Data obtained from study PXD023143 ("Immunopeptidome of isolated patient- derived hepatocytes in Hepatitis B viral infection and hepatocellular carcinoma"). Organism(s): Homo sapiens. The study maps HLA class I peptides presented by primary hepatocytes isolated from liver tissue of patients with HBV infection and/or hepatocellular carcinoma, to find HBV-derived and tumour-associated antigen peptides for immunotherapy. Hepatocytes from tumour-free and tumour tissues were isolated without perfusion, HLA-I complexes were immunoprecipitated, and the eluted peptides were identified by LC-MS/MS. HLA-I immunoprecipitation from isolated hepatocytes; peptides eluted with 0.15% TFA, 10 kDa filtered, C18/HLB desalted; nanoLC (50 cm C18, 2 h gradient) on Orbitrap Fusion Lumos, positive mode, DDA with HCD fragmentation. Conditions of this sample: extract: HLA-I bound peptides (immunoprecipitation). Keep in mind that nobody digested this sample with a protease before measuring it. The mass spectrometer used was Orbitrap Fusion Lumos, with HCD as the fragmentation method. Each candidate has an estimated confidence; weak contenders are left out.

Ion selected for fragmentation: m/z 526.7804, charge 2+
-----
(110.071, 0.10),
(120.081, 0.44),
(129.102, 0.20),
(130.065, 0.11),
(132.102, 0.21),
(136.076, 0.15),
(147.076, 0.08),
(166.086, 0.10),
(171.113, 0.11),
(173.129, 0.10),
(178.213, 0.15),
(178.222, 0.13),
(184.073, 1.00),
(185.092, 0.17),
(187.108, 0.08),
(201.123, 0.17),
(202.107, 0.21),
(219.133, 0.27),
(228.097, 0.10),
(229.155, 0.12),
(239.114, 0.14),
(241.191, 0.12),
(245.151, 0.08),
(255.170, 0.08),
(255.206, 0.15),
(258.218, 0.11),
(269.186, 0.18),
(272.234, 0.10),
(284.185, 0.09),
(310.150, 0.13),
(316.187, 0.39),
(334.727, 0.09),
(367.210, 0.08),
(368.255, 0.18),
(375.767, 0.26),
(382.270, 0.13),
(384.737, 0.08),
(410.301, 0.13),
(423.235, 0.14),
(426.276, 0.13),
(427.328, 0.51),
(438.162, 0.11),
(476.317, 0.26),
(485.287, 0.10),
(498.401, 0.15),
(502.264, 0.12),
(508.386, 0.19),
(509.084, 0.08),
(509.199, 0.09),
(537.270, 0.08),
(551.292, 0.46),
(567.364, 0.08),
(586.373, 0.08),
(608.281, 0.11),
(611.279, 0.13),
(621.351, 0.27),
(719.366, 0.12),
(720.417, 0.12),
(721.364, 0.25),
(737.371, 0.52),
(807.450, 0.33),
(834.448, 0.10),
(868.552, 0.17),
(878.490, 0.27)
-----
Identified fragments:
  132.102 y1 +L
  219.133 y2 +S
  316.187 y3 +P
  502.264 y4 +W
  239.114 b2 +TH
  310.150 b3 +A
  423.235 b4 +L
  551.292 b5 +Q
  737.371 b6 +W
  201.123 y2-H2O
  719.366 b6-H2O
  110.071 immonium H
Call: THALQWPSL
Conf.: 99%
Calculated mass: 1051.5451 Da | Precursor error: +1.1 ppm | Intensity explained: 24% | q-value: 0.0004 | Protein match: Histone-binding protein RBBP7 (RBBP7, Q16576) | Species: Homo sapiens | Stretches of unproven order: T1-H2